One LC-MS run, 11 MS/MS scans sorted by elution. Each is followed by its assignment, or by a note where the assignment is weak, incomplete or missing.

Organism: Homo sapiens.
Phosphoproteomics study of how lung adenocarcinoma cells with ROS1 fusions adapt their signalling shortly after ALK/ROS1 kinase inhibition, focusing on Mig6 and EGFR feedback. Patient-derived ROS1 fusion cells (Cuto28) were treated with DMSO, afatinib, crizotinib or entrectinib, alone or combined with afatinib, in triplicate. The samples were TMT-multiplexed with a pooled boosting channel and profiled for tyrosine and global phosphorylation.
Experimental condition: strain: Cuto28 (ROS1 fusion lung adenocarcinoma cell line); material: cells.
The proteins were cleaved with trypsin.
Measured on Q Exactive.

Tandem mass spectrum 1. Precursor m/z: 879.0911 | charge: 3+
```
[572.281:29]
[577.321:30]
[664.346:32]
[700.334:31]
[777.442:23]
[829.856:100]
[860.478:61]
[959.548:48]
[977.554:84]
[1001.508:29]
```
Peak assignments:
y(5)	572.281
y(6) +Q	700.334
y(9) +TSI	1001.508
y(14)++	829.856
b(3) +[TMTpro]-SGQ	577.321
b(4) +S	664.346
b(5) +L	777.442
b(7) +TV	977.554
b(6)-H2O	860.478
b(7)-H2O	959.548
Candidate sequences:
1. [TMTpro]-SGQSLTVPESTY[Phospho]TSIQGDPQR	70%
2. [TMTpro]-SGQSLTVPES[Phospho]TYTSIQGDPQR	10%
3. [TMTpro]-SGQSLTVPEST[Phospho]YTSIQGDPQR	5%
These differ only in where the modification sits.
From protein: Phosphoprotein associated with glycosphingolipid-enriched microdomains 1 (PAG1, Q9NWQ8) | Position in protein: 330-350

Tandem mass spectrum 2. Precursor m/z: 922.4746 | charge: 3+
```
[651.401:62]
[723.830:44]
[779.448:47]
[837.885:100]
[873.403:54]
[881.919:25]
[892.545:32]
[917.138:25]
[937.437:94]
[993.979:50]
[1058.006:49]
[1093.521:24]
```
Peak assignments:
y(3) +AEK[TMTpro]	651.401
y(4) +Q	779.448
y(5) +L	892.545
b(9)++	723.830
b(11)++ +ID	837.885
b(12)++ +A	873.403
b(13)++ +Q	937.437
b(14)++ +L	993.979
b(15)++ +Q	1058.006
b(16)++ +A	1093.521
Candidate sequences:
1. [TMTpro]-ARQY[Phospho]TSPEEIDAQLQAEK[TMTpro]	90%
From protein: 28 kDa heat- and acid-stable phosphoprotein (PDAP1, Q13442) | Position in protein: 14-31

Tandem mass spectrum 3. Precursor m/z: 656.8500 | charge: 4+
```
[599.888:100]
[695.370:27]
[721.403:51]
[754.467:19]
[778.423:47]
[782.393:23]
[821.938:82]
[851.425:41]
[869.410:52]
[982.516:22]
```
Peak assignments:
y(5)++	599.888
y(6)++ +Y[Phospho]	721.403
y(7)++ +N	778.423
y(8)++ +S	821.938
b(4)	695.370
b(5) +S	782.393
b(7) +SL	982.516
b(6)-H2O	851.425
Candidate sequences:
1. [TMTpro]-FEGGSSLSNY[Phospho]SDLK[TMTpro]K[TMTpro]	90%
From protein: FYVE, RhoGEF and PH domain-containing protein 4 (FGD4, Q96M96) | Position in protein: 27-41

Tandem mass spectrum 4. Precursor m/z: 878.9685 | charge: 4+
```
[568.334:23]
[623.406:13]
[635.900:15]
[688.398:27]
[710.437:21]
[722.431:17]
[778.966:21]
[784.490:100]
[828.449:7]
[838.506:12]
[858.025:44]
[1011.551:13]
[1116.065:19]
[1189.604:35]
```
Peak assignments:
y(3) +TAK[TMTpro]	623.406
y(4) +S	710.437
y(5) +Q	838.506
y(8)++ +PSL	568.334
b(8)++	722.431
b(9)++ +I	778.966
b(14)++	1116.065
b(15)++ +F	1189.604
Candidate sequences:
1. [TMTpro]-K[TMTpro]TPQGPPEIY[Phospho]SDTQFPSLQSTAK[TMTpro]	80%

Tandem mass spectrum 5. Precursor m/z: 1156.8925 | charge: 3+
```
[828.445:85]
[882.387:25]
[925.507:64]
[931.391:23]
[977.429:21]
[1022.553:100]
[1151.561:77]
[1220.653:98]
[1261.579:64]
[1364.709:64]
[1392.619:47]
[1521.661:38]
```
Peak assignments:
y(7)	828.445
y(8) +P	925.507
y(9) +P	1022.553
y(11) +PT	1220.653
y(13) +GS	1364.709
b(6)	977.429
b(9) +GNL	1261.579
b(10) +M	1392.619
b(11) +E	1521.661
Candidate sequences:
1. [TMTpro]-GSVADY[Phospho]GNLMENQDLLGSPTPPPPPPHQR	90%
From protein: Dedicator of cytokinesis protein 1 (DOCK1, Q14185) | Position in protein: 1806-1834

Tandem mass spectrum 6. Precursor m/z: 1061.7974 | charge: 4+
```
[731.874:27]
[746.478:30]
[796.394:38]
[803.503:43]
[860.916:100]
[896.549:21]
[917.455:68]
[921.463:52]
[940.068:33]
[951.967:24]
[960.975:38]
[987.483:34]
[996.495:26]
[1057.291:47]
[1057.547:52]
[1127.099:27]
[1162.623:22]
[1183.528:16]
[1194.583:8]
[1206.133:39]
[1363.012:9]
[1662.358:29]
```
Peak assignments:
y(8)++	746.478
y(9)++ +N	803.503
y(11)++ +SV	896.549
y(12)++ +S	940.068
y(14)++ +MY[Phospho]	1127.099
y(15)++ +A	1162.623
y(16)++ +S	1206.133
y(24)++	1662.358
b(5)	921.463
b(10)++	731.874
b(11)++ +E	796.394
b(12)++ +E	860.916
b(13)++ +I	917.455
b(14)++ +S	960.975
b(15)++ +A	996.495
b(17)++ +MY[Phospho]	1183.528
b(14)-H2O++	951.967
b(15)-H2O++	987.483
prec-H2O++++	1057.291
prec-NH3++++	1057.547
Candidate sequences:
1. [TMTpro]-SREEDPTLTEEEISAMY[Phospho]SSVNK[TMTpro]PGQLVNK[TMTpro]	90%
From protein: Phosphoprotein associated with glycosphingolipid-enriched microdomains 1 (PAG1, Q9NWQ8) | Position in protein: 301-329

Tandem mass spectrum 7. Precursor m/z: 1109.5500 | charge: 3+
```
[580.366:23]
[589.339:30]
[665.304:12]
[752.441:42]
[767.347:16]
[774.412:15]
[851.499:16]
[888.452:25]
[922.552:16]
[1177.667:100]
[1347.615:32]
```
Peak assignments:
y(2) +EK[TMTpro]	580.366
y(4) +TA	752.441
y(5) +V	851.499
y(6) +A	922.552
y(9) +PSA	1177.667
y(9)++	589.339
b(3) +[TMTpro]-Y[Phospho]IL	774.412
b(4) +N	888.452
b(9)	1347.615
Candidate sequences:
1. [TMTpro]-Y[Phospho]ILNGGSEEWEDLTSAPSAAVTAEK[TMTpro]	90%
From protein: Tyrosine-protein kinase Mer (MERTK, Q12866) | Position in protein: 929-953

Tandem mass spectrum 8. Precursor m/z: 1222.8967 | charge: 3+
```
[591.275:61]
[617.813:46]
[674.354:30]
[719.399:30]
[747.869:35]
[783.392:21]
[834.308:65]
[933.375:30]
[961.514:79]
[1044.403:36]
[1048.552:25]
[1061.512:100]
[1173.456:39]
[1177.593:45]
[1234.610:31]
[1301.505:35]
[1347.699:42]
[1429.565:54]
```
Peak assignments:
y(5)	591.275
y(6) +Y[Phospho]	834.308
y(7) +V	933.375
b(6)	961.514
b(7) +S	1048.552
b(8) +E	1177.593
b(9) +G	1234.610
b(10) +L	1347.699
y(8)-H2O	1044.403
y(9)-NH3	1173.456
y(10)-NH3	1301.505
y(11)-NH3	1429.565
Candidate sequences:
1. [TMTpro]-VAEDLESEGLM[Oxidation]AEEVQAVQQQEVY[Phospho]GMMPR	90%
From protein: Spectrin alpha chain, non-erythrocytic 1 (SPTAN1, Q13813) | Position in protein: 1153-1181

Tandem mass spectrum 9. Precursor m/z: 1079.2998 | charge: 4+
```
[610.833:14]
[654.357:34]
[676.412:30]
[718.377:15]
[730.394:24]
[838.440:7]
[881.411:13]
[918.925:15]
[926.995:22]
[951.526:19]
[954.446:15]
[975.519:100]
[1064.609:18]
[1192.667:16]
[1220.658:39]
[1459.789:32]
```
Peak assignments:
y(6)	676.412
y(12)	1220.658
y(12)++	610.833
y(15) +PAA	1459.789
y(15)++	730.394
y(19)++	926.995
y(20)++ +P	975.519
b(3) +[TMTpro]-AFM	654.357
b(5) +PS	838.440
b(6) +I	951.526
b(7) +L	1064.609
b(8) +Q	1192.667
Candidate sequences:
1. [TMTpro]-AFMPSILQNETY[Phospho]GALLSGSPPPAQPAAPSTTSAPPLPPR	85%
From protein: Arf-GAP with SH3 domain, ANK repeat and PH domain-containing protein 2 (ASAP2, O43150) | Position in protein: 752-790

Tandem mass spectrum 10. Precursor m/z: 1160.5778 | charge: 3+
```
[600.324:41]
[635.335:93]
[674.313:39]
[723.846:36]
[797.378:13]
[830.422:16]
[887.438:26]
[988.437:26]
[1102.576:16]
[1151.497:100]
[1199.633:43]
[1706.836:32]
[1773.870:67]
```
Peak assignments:
y(9)	1102.576
y(10) +P	1199.633
y(10)++	600.324
y(15)	1773.870
y(15)++	887.438
b(5)	988.437
b(6) +Y	1151.497
b(11)	1706.836
Candidate sequences:
1. [TMTpro]-IPY[Phospho]DDYPVVFLPAYENPPAWIPPHER	60%

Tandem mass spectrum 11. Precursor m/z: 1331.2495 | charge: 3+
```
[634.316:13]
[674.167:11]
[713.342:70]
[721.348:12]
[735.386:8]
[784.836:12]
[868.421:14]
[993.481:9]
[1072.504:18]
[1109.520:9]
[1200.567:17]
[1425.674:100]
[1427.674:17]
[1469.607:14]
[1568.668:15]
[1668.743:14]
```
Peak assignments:
y(6)	634.316
y(7) +S	721.348
y(8) +F	868.421
y(10) +GF	1072.504
y(11) +Q	1200.567
y(13) +PQ	1425.674
y(13)++	713.342
b(6)	993.481
b(10)	1469.607
b(11) +V	1568.668
Candidate sequences:
1. [TMTpro]-ALMDEEDMDDVVDADEY[Phospho]LIPQQGFFSSPSTSR	90%
From protein: Epidermal growth factor receptor (EGFR, P00533) | Position in protein: 1000-1031